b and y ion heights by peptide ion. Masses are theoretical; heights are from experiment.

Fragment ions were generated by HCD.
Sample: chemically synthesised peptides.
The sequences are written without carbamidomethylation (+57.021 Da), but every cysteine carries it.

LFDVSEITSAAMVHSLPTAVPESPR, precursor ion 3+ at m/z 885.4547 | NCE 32
(175.1190 30) y1
(261.1598 250) b2
(272.1717 60) y2
(359.2037 110) y3
(376.1867 839) b3
(475.2551 50) b4
(477.2562 20) y9^2
(488.2463 20) y4
(562.2871 40) b5
(585.2991 659) y5
(645.8437 110) y12^2
(684.3675 100) y6
(691.3297 50) b6
(695.3779 40) y13^2
(755.4046 80) y7
(760.8981 30) y14^2
(796.4167 50) y15^2
(804.4138 30) b7
(831.9352 70) y16^2
(856.4523 40) y8
(875.4512 130) y17^2
(925.9751 310) y18^2
(953.5051 999) y9
(982.5172 190) y19^2
(1047.0385 120) y20^2
(1063.5306 20) b10
(1066.5891 190) y10
(1090.5544 360) y21^2
(1134.5677 10) b11
(1140.0886 80) y22^2
(1153.6212 370) y11
(1197.6022 170) y23^2
(1271.1364 10) y24^2
(1290.6801 430) y12
(1389.7485 130) y13
(1520.7889 70) y14
(1591.8260 60) y15
(1662.8632 20) y16
(1749.8953 20) y17
(1850.9429 10) y18

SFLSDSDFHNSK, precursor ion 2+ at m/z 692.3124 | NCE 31
(147.1128 60) y1
(234.1448 60) y2
(235.1077 999) b2
(348.1878 330) y3
(417.6907 40) y7^2
(435.2238 40) b4
(475.2041 60) y8^2
(485.2467 190) y4
(518.7202 180) y9^2
(550.2507 10) b5
(575.2622 310) y10^2
(632.3151 200) y5
(648.7964 50) y11^2
(747.3420 90) y6
(752.3098 10) b7
(834.3741 260) y7
(899.3781 10) b8
(949.4010 280) y8
(1036.4330 959) y9
(1149.5171 410) y10

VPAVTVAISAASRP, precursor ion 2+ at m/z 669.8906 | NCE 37
(116.0706 40) y1
(197.1284 370) b2
(268.1656 999) b3
(351.2007 350) y7^2
(359.2037 50) y3
(367.2340 130) b4
(430.2408 60) y4
(468.2816 120) b5
(501.2780 120) y5
(567.3501 30) b6
(588.3100 400) y6
(620.3564 20) y13^2
(638.3872 20) b7
(701.3940 380) y7
(772.4312 809) y8
(871.4996 410) y9
(972.5472 869) y10
(1071.6157 310) y11
(1142.6528 340) y12
(1239.7056 50) y13

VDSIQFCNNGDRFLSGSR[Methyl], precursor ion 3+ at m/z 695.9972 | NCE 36
(189.1346 140) y1
(215.1026 320) b2
(276.1666 10) y2
(302.1347 260) b3
(333.1881 50) y3
(418.7405 180) y7^2
(420.2201 100) y4
(504.7647 50) y9^2
(533.3042 50) y5
(561.7861 50) y10^2
(618.8076 140) y11^2
(680.3726 80) y6
(698.8229 470) y12^2
(772.3572 909) y13^2
(836.3865 999) y14^2
(892.9285 130) y15^2
(936.4445 330) y16^2
(993.9579 290) y17^2

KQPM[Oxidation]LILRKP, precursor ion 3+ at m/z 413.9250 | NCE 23
(116.0706 179) y1
(251.1281 104) b4^2
(257.1608 45) b2
(307.6702 60) b5^2
(313.7210 75) y5^2
(354.2136 45) b3
(364.2122 45) b6^2
(370.2631 30) y6^2
(400.2667 89) y3
(443.7808 60) y7^2
(492.3072 999) y8^2
(498.8048 15) b8^2
(501.2490 194) b4
(513.3508 716) y4
(556.3364 164) y9^2
(562.8522 179) b9^2
(614.3331 298) b5
(626.4348 179) y5
(727.4171 30) b6
(739.5189 75) y6

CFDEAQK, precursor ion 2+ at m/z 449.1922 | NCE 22
(147.1128 310) y1
(275.1714 80) y2
(308.1064 240) b2
(346.2085 190) y3
(369.1768 10) y6^2
(423.1333 120) b3
(475.2511 190) y4
(552.1759 90) b4
(590.2780 999) y5
(623.2130 90) b5
(737.3464 290) y6
(751.2715 100) b6

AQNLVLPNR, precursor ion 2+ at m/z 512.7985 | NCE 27
(175.1190 40) y1
(200.1030 709) b2
(289.1619 20) y2
(314.1459 450) b3
(386.2146 639) y3
(427.2299 230) b4
(477.2800 20) y8^2
(499.2987 849) y4
(526.2984 80) b5
(598.3671 999) y5
(639.3824 30) b6
(711.4512 250) y6
(825.4941 879) y7